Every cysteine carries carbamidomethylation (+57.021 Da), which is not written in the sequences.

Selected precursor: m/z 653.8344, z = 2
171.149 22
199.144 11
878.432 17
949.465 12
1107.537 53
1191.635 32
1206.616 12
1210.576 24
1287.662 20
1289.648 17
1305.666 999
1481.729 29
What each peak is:
y11: 1191.635
Call: DIPGLTDTTVPR and a sodium ion in place of a proton (+21.982 Da), position not fixed by the fragments - low, 40%

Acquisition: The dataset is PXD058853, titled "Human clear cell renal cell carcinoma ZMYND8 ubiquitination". The sample comes from Homo sapiens. Recorded for this sample: strain: HEK293T; material: cell lysate immunoprecipitate; genotype: overexpression of tagged ZMYND8, ubiquitin and SPOP. Enzyme used for proteolysis: trypsin. Source instrument: LTQ Orbitrap Elite. The software merged each recognised isotope cluster into one peak at charge 1.